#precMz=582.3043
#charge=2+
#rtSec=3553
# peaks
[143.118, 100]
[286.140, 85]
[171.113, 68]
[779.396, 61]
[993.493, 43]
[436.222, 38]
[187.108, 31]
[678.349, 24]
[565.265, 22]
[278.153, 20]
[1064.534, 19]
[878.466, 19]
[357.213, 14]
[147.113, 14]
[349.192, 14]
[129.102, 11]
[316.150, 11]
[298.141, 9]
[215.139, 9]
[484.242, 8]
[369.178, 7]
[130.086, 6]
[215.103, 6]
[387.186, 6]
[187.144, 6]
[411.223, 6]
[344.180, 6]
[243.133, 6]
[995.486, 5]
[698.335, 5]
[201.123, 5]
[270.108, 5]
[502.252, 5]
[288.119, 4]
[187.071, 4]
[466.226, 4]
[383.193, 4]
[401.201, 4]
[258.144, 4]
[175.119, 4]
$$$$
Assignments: 147.113 y(1) | 278.153 y(2) | 349.192 y(3) | 436.222 y(4) | 565.265 y(5) | 678.349 y(6) | 779.396 y(7) | 878.466 y(8) | 993.493 y(9) | 1064.534 y(10) | 171.113 b(2) | 286.140 b(3) | 129.102 y(1)-H2O | 130.086 y(1)-NH3 | 143.118 a(2) | 258.144 a(3) | 187.071 internal AD | 187.108 internal DV-CO | 187.144 internal TL-CO | 201.123 internal VT | 215.103 internal DV | 215.139 internal TL | 243.133 internal LE | 270.108 internal ESA-H2O | 288.119 internal ESA | 298.141 internal DVT-H2O | 316.150 internal DVT | 344.180 internal TLE | 387.186 internal ADVT | 401.201 internal LESA
Likeliest peptide: VADVTLESAMK (confidence 99%)
Theoretical neutral mass: 1162.5904 Da | Error: +3.2 ppm | Share of listed intensity explained: 92% | Backbone bonds with an ion: 10 of 10 | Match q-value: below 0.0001 | Organism: Chlamydomonas reinhardtii | Order taken from the database: none

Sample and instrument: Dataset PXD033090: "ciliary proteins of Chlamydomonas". Taxonomy: Chlamydomonas reinhardtii. Conditions of this sample: strain: 21gr (CC-1690, mt+); genotype: wild type; material: cilia. Proteins were digested with trypsin. Spectra were recorded on Q Exactive HF using HCD fragmentation.